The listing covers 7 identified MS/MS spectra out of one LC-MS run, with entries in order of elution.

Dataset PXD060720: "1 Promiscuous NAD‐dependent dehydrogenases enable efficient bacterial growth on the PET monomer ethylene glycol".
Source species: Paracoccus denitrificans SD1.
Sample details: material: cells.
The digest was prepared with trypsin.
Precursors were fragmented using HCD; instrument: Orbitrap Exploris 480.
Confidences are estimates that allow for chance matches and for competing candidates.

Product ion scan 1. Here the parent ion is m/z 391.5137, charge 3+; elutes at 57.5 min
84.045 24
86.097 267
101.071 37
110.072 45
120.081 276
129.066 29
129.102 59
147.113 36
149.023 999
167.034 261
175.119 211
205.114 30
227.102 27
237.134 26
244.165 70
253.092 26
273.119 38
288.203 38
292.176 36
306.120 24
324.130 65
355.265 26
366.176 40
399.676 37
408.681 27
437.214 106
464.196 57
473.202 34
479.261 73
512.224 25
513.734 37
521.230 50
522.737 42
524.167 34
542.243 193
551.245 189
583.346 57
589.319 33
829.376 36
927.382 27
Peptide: AGVEEVIFDR with a calcium ion in place of two protons (+37.947 Da) (unlocalised)
Estimated probability: 0.90
Protein: Large ribosomal subunit protein uL18 (rplR, A1B043) | Position in protein: 87-96 | Precursor neutral mass: 1171.519 Da
Identified fragments:
- 175.119: y1
- 437.214: y3
- 408.681: y6 2+
- 473.202: y7 2+
- 522.737: y8 2+
- 551.245: y9 2+
- 129.066: b2
- 524.167: b5
- 273.119: y2-NH3
- 399.676: y6-H2O 2+
- 927.382: y7-H2O
- 464.196: y7-H2O 2+
- 513.734: y8-H2O 2+
- 542.243: y9-H2O 2+
- 101.071: a2
- 84.045: E-H2O immonium
- 86.097: L/I immonium
- 120.081: F immonium

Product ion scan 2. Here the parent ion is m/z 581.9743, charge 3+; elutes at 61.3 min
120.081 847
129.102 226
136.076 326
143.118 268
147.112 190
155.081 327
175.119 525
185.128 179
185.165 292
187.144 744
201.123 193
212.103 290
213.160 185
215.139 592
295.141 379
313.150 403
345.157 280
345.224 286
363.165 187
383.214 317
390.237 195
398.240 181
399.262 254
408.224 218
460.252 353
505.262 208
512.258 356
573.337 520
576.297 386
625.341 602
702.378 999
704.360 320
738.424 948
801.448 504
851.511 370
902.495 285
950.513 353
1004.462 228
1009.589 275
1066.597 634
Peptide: TLIAVLEN[+0.9840]GQQADGSVK
Estimated probability: 0.95
Chemical formula: C74H126N20O28 | Protein: Serine--tRNA ligase (serS, A1B4S2) | Position in protein: 392-408 | Precursor neutral mass: 1742.901 Da | Residues the ladder does not order: T1-L2, I3-A4, V5-E7, N8-Q10, G14-V16
Identified fragments:
- 147.112: y1
- 390.237: y4
- 505.262: y5
- 576.297: y6
- 704.360: y7
- 1004.462: y10
- 215.139: b2
- 399.262: b4
- 129.102: y1-H2O
- 187.144: a2

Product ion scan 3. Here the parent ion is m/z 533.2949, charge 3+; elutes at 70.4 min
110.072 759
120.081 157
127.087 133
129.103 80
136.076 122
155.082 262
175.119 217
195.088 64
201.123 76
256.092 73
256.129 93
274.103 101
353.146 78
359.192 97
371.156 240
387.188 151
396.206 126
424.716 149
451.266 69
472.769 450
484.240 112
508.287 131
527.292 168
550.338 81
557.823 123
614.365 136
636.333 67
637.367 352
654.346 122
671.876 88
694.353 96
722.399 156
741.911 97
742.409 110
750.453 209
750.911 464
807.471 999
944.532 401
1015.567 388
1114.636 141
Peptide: PGTDIVAHGLSVYLR
Estimated probability: 0.99
Chemical formula: C72H116N20O21 | Protein: Transcriptional regulator, GntR family (Pden_3206, A1B6Z3) | Position in protein: 73-87 | Precursor neutral mass: 1596.863 Da | Residues the ladder does not order: Y13-L14
Identified fragments:
- 175.119: y1
- 451.266: y3
- 550.338: y4
- 637.367: y5
- 750.453: y6
- 807.471: y7
- 944.532: y8
- 472.769: y8 2+
- 1015.567: y9
- 508.287: y9 2+
- 1114.636: y10
- 557.823: y10 2+
- 614.365: y11 2+
- 671.876: y12 2+
- 722.399: y13 2+
- 750.911: y14 2+
- 155.082: b2
- 256.129: b3
- 371.156: b4
- 484.240: b5
- 654.346: b7
- 396.206: b8 2+
- 424.716: b9 2+
- 741.911: y14-H2O 2+
- 353.146: b4-H2O
- 636.333: b7-H2O
- 127.087: a2
- 527.292: prec-H2O 3+
- 195.088: internal HG
- 201.123: internal LS
- 256.092: internal GTD-H2O
- 274.103: internal GTD
- 387.188: internal GTDI
- 110.072: H immonium
- 136.076: Y immonium
- 742.409: y14-H2O 2+ 13C

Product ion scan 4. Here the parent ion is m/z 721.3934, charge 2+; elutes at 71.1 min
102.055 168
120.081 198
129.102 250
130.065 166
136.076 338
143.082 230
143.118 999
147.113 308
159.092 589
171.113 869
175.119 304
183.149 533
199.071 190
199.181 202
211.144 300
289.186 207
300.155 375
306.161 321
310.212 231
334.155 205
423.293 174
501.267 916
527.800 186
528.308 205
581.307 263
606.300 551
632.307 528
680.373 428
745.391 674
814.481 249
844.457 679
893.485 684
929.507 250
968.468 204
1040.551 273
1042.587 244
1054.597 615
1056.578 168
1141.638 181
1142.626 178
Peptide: GLESPIVIMPDAAK isolated at M+1
Estimated probability: 0.99
Chemical formula: C64H109N15O20S | Protein: DNA 3'-5' helicase (Pden_2794, A1B5T4) | Position in protein: 768-781 | Precursor neutral mass: 1440.772 Da (M+1 peak) | Residues the ladder does not order: G1-L2, P5-I6, P10-D11
Identified fragments:
- 147.113: y1
- 289.186: y3
- 501.267: y5
- 632.307: y6
- 745.391: y7
- 844.457: y8
- 1054.597: y10
- 527.800: y10 2+
- 1141.638: y11
- 171.113: b2
- 300.155: b3
- 129.102: y1-H2O
- 143.118: a2
- 143.082: internal AA
- 183.149: internal PI-CO
- 211.144: internal PI
- 310.212: internal PIV
- 423.293: internal PIVI
- 102.055: E immonium

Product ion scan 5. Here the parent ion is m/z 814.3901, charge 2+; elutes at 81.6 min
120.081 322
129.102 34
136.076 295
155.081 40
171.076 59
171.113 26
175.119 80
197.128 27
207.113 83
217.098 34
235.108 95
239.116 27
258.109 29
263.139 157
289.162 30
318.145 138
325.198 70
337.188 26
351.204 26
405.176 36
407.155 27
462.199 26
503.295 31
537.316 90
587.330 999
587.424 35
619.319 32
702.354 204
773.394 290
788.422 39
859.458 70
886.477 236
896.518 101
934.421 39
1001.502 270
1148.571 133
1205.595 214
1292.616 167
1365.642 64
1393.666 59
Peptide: FSTSGFDLADPARPF
Estimated probability: 0.99
Chemical formula: C75H106N18O23 | Protein: Carboxynorspermidine/carboxyspermidine decarboxylase (Pden_2956, A1B696) | Position in protein: 128-142 | Precursor neutral mass: 1626.766 Da | Termini: one end was not made by the enzyme | Residues the ladder does not order: F1-S2, P11-R13, P14-F15
Identified fragments:
- 263.139: y2
- 587.330: y5
- 702.354: y6
- 773.394: y7
- 886.477: y8
- 1001.502: y9
- 1148.571: y10
- 1205.595: y11
- 1292.616: y12
- 1393.666: y13
- 235.108: b2
- 1365.642: b13
- 217.098: b2-H2O
- 318.145: b3-H2O
- 405.176: b4-H2O
- 462.199: b5-H2O
- 207.113: a2
- 325.198: internal PAR
- 407.155: internal SGFD
- 120.081: F immonium

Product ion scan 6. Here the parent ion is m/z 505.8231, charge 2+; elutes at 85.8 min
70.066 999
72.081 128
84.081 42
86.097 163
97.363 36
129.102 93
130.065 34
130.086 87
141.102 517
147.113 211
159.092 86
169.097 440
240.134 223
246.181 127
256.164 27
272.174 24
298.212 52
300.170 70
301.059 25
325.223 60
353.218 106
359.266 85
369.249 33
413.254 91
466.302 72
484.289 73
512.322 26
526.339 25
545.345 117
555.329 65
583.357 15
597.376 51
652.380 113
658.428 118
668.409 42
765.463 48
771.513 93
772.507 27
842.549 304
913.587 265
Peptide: PAAILWLVK
Estimated probability: 0.99
Chemical formula: C51H83N11O10 | Protein: DUF1013 domain-containing protein (Pden_2258, A1B4A6) | Position in protein: 104-112 | Precursor neutral mass: 1009.632 Da | Residues the ladder does not order: none
Identified fragments:
- 147.113: y1
- 246.181: y2
- 359.266: y3
- 545.345: y4
- 658.428: y5
- 771.513: y6
- 842.549: y7
- 913.587: y8
- 169.097: b2
- 240.134: b3
- 353.218: b4
- 466.302: b5
- 652.380: b6
- 765.463: b7
- 129.102: y1-H2O
- 130.086: y1-NH3
- 141.102: a2
- 325.223: a4
- 256.164: internal AAI
- 272.174: internal LW-CO
- 298.212: internal AIL
- 300.170: internal LW
- 369.249: internal AAIL
- 413.254: internal ILW
- 484.289: internal AILW
- 512.322: internal LWLV
- 526.339: internal ILWL
- 70.066: P immonium
- 72.081: V immonium
- 84.081: K-NH3 immonium
- 86.097: L/I immonium
- 159.092: W immonium

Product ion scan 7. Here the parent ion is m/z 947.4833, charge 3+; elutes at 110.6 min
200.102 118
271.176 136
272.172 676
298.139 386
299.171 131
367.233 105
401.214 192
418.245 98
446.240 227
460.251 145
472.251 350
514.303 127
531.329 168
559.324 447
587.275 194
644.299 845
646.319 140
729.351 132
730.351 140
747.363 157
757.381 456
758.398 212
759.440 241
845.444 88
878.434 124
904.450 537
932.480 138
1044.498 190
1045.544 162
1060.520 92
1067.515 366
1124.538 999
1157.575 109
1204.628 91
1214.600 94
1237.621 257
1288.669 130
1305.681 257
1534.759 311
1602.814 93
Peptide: AGAVFLPLNTGYTPAEIGYFLGDAEPR isolated at M+1
Estimated probability: 0.99
Chemical formula: C132H195N31O39 | Protein: AMP-dependent synthetase and ligase (Pden_1719, A1B2S2) | Position in protein: 76-102 | Precursor neutral mass: 2839.428 Da (M+1 peak) | Residues the ladder does not order: A1-A3, P7-Y12, P14-E16, P26-R27
Identified fragments:
- 272.172: y2
- 401.214: y3
- 472.251: y4
- 587.275: y5
- 644.299: y6
- 757.381: y7
- 904.450: y8
- 1067.515: y9
- 1124.538: y10
- 1237.621: y11
- 1534.759: y14
- 200.102: b3
- 299.171: b4
- 446.240: b5
- 559.324: b6
- 1204.628: b12
- 1305.681: b13
- 1602.814: b16
- 271.176: a4
- 418.245: a5
- 531.329: a6
- 298.139: internal PAE
- 646.319: internal PLNTGY